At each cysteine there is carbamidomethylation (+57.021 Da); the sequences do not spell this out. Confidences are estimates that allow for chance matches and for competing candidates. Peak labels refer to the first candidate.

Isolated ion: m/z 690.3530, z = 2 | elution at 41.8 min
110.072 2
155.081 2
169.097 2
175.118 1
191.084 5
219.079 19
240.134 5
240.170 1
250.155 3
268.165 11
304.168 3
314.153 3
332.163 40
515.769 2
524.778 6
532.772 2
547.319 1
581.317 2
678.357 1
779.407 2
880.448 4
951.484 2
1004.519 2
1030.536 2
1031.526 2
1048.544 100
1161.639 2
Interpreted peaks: 1048.544 y10; 332.163 b3; 219.079 b2; 268.165 b3-CH4SO; 524.778 y10++; 191.084 a2; 880.448 y8; 314.153 b3-H2O; 304.168 a3; 1030.536 y10-H2O; 515.769 y10-H2O++; 951.484 y9; 779.407 y7; 155.081 b2-CH4SO; 581.317 y11++; 1031.526 y10-NH3; 169.097 int(PA); 547.319 y5; 175.118 y1; 678.357 y6
Sequence: M[Oxidation]AIPATTMSLTAR (prob. 0.99)
Modifications: oxidation on M1
Chemical formula: C57H102N16O19S2
Calculated monoisotopic mass: 1378.6949 Da
Explained intensity: 93%
Backbone bonds with an ion: 8 of 12
From protein: Transmembrane 4 L6 family member 20 (TM4SF20, Q53R12)
Residues whose order the peaks leave open: M1-A2, S9-A12

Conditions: The origin of the sample is Homo sapiens. Which fragmentation method? HCD.